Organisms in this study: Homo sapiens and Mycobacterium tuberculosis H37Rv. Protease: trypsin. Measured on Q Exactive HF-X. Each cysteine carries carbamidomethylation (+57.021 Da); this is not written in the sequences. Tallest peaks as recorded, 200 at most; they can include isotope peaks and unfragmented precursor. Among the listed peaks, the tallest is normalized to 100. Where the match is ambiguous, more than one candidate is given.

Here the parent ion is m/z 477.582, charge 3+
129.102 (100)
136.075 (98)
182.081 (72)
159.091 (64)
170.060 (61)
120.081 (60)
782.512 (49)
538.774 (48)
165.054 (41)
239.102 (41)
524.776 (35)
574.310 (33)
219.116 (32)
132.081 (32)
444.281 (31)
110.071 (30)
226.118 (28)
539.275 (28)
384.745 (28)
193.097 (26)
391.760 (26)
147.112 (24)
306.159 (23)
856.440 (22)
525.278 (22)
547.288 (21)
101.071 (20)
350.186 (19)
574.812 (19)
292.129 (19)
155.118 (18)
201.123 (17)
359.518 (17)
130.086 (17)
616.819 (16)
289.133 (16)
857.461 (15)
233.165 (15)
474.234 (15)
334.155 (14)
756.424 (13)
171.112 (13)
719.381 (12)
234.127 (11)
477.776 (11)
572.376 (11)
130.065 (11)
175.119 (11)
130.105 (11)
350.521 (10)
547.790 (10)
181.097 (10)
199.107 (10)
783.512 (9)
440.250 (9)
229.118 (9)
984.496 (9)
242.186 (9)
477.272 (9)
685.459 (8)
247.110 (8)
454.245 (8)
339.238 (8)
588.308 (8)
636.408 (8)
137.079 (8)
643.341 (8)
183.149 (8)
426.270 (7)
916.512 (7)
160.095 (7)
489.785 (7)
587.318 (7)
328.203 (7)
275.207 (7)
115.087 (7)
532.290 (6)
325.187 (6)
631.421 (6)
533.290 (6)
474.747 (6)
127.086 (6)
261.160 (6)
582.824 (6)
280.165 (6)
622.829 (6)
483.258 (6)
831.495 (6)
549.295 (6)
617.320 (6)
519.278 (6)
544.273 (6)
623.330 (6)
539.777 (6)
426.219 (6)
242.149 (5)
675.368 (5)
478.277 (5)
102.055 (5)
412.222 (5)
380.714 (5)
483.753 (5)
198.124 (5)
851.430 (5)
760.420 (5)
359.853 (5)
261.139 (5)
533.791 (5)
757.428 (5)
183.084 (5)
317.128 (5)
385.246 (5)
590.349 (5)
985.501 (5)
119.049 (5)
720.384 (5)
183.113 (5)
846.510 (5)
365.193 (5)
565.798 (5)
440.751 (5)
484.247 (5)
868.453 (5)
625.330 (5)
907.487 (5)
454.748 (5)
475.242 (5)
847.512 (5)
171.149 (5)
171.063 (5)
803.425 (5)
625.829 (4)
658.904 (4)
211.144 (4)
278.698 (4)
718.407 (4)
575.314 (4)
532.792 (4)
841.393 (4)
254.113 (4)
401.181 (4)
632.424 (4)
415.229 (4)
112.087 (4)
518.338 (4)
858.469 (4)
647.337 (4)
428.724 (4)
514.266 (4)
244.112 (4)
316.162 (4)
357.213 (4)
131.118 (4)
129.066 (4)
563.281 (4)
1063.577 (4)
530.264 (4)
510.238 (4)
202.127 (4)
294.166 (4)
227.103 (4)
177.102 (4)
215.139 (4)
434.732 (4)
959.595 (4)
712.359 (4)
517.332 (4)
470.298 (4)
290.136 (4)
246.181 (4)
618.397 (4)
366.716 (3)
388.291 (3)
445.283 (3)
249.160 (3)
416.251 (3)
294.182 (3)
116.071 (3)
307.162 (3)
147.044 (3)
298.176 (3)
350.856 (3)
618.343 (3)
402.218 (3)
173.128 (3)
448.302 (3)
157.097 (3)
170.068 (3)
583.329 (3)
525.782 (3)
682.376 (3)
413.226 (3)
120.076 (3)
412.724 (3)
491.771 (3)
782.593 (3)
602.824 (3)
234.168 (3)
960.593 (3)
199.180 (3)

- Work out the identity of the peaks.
  101.071 immonium Q, 110.071 immonium H, 112.087 immonium R-NH3, 120.081 immonium F, 136.075 immonium Y, 137.079 immonium Y isotope, 159.091 immonium W, 160.095 immonium W isotope, 182.081 y1+, 183.084 y1+ isotope, 239.102 y2+, 306.159 a2+, 307.162 a2+ isotope, 325.187 PQV internal, 334.155 b2+, 426.219 b6-NH3++, 428.724 y7++, 434.732 b6++, 474.747 b7-NH3++, 483.258 b7++, 519.278 QHRP internal, 538.774 b8-NH3++, 539.275 b8-NH3++ isotope, 539.777 b8-NH3++ 2nd isotope, 547.288 b8++, 547.790 b8++ isotope, 549.295 y9++, 563.281 y5+, 588.308 b9-NH3++, 616.819 b10-NH3++, 617.320 b10-NH3++ isotope, 622.829 y10++, 623.330 y10++ isotope, 625.330 b10++, 625.829 b10++ isotope, 712.359 b5+, 719.381 y6+, 720.384 y6+ isotope, 851.430 b6-NH3+, 856.440 y7+, 868.453 b6+, 984.496 y8+, 985.501 y8+ isotope

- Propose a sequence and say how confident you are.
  {"WFLQHRPQVGY": "99%"}

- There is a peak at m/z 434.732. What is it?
  m/z 434.732, ion b6++, the first 6 residues (WFLQHR), charge 2+.

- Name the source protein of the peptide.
  Cartilage oligomeric matrix protein (COMP, P49747, Homo sapiens), residues 684 to 694 (not unique: other genes encoding it, 1).

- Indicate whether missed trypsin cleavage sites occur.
  Missed cleavages: none.

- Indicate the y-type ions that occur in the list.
  y1, y2, y5, y6, y7, y8, y9 and y10.